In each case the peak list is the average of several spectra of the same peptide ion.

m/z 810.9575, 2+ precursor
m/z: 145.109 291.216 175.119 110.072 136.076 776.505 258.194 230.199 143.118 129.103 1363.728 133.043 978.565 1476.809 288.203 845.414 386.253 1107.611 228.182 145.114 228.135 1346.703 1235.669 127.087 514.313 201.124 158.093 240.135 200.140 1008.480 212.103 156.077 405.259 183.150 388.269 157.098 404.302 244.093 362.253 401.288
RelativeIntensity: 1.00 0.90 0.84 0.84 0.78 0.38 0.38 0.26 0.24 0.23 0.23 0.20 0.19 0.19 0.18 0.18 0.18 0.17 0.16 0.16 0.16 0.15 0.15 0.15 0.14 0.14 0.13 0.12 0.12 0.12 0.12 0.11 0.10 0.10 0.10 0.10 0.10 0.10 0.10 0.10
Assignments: Y immonium at 136.08, cleaved tag at 145.11, y1-NH3 at 158.09, y1 at 175.12, a1 at 230.20, b1 at 258.19, y2 at 288.20, b2 at 386.25, y3 at 401.29, b3 at 514.31, y6 at 776.51, b6 at 845.41, y8 at 978.57, b7 at 1008.48, y9 at 1107.61, y10 at 1235.67, y11-NH3 at 1346.70, y11 at 1363.73
Likeliest peptide: [iTRAQ4plex]-IQQESDYIVILR (confidence 0.99)
Modified residues: an iTRAQ 4-plex tag on the N-terminus
Chemical formula: C70[13C]3H121N18[15N]O22
Share of listed intensity explained: 55%
Bonds covered: 9 of 11

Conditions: The sample comes from Plasmodium falciparum. Peptide fragmentation: HCD.